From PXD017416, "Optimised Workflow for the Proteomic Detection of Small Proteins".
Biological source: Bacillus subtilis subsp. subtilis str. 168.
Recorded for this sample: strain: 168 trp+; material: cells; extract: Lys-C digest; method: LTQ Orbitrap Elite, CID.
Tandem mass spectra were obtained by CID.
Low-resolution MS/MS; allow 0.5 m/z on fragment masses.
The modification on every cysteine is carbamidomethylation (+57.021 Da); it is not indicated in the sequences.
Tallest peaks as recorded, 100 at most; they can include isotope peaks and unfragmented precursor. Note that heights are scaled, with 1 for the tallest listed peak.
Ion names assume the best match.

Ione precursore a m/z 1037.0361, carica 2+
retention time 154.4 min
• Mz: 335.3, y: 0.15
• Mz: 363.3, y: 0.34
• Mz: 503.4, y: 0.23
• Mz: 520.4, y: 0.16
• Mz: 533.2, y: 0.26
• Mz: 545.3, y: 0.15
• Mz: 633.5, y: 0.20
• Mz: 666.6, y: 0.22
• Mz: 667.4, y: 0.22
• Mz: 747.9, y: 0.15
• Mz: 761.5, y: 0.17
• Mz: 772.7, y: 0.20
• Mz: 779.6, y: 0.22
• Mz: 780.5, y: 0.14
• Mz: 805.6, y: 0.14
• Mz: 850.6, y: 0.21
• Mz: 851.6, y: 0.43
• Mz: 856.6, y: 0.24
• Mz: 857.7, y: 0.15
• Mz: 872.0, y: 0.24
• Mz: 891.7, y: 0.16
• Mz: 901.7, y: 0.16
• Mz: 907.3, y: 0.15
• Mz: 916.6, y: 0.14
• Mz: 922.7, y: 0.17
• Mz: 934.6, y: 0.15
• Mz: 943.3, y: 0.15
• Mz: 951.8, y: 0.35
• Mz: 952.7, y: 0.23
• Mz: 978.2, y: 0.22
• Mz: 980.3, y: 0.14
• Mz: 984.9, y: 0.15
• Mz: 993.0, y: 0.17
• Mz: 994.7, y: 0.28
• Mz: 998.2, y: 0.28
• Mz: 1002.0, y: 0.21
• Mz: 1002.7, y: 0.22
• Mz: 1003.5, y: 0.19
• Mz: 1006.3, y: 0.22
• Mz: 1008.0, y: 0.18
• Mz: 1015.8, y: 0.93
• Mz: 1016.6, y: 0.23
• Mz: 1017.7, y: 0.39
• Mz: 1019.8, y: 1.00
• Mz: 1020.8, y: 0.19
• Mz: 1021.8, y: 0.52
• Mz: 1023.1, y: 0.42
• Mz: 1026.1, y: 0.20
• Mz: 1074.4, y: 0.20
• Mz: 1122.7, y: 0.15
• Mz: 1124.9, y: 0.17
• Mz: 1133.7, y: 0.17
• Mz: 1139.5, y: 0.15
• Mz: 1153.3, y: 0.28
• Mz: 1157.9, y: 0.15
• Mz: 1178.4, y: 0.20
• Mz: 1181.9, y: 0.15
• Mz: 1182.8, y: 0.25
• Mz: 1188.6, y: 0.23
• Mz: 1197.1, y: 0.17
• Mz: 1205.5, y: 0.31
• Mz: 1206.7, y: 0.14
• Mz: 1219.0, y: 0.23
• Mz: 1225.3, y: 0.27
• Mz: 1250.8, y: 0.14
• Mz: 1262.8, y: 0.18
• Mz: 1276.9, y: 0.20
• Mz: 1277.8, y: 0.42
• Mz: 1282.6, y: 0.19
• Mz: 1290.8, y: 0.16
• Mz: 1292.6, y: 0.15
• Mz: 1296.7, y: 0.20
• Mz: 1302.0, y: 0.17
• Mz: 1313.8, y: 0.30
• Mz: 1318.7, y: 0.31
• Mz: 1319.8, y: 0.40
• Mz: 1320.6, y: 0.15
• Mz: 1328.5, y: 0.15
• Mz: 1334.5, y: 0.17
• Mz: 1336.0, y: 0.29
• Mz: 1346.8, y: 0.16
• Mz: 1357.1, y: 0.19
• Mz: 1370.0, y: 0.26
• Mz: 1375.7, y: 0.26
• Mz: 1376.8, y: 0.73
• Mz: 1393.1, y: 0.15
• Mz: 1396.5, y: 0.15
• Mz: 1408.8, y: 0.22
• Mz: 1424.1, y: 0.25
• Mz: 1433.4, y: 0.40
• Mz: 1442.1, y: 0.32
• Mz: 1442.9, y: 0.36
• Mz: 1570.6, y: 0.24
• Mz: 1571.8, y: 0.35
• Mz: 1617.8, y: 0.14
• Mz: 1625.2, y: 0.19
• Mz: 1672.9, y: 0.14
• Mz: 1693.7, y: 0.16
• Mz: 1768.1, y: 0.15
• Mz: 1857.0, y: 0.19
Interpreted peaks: 503.4 y(5), 666.6 y(6) +Y, 779.6 y(7) +L, 850.6 y(8) +A, 951.8 y(9) +T, 1181.9 y(11) +ET, 1442.1 y(13) +EM, 363.3 b(3) +[+43.0058]-YGV, 761.5 b(7), 1021.8 b(9) +ME, 1122.7 b(10) +T, 1276.9 b(12)-H2O, 335.3 a(3), 780.5 y(7) M+1, 952.7 y(9) M+1
Proposed sequence: [+43.0058]-YGVLGVEMETTALYTLAAK 90%
Molecular formula: C93H149N21O30S
Precursor mass error: +3.7 ppm
Explained intensity: 15%
Backbone bonds with an ion: 10 of 18
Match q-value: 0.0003
Neutral mass: 2072.058 Da